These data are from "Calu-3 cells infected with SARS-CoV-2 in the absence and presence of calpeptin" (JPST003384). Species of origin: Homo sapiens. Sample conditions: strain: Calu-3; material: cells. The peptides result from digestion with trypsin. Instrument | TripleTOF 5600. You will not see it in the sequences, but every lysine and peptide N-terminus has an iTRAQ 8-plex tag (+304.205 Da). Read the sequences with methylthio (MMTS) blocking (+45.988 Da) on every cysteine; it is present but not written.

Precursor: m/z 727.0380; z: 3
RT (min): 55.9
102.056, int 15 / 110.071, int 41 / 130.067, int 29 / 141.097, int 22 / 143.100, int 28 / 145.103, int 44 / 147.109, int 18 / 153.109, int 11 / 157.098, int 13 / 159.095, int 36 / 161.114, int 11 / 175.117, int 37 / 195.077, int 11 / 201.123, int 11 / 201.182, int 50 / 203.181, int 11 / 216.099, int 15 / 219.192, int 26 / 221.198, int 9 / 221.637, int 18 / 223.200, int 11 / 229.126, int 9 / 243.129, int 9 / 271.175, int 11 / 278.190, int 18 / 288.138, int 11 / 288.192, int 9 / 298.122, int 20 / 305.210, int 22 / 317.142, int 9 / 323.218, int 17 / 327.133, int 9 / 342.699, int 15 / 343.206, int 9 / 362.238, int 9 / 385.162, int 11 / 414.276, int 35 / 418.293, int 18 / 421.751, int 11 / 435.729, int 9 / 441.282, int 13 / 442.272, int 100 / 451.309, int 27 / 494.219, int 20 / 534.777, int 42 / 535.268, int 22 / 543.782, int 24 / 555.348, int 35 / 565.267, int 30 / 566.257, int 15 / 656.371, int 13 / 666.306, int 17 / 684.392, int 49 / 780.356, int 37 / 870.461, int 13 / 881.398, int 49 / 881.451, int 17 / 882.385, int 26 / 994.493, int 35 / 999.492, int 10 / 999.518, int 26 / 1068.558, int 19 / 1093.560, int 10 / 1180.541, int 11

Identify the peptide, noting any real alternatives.
HIEWESVLTNTAGCLR
Match confidence: high, 99%

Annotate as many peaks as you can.
102.056 immonium E
110.071 immonium H
175.117 y1
216.099 int(TN)
221.637 b1^2+
271.175 y2-17
305.210 intact tag
342.699 b3^2+
414.276 a1
442.272 b1
494.219 y4
534.777 b6-18^2+
543.782 b6^2+
555.348 b2
565.267 y5
666.306 y6
684.392 b3
780.356 y7
870.461 b4
881.398 y8
994.493 y9
999.518 b5
1068.558 b6-18
1093.560 y10

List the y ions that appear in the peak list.
y1, y4, y5, y6, y7, y8, y9 and y10.

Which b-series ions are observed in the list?
b1, b2, b3, b4, b5 and b6.

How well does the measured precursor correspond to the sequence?
Theoretical m/z 727.0362; mass error +2.4 ppm.

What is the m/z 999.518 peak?
Identity of m/z 999.518: b5 - the first 5 residues (HIEWE), charge 1+.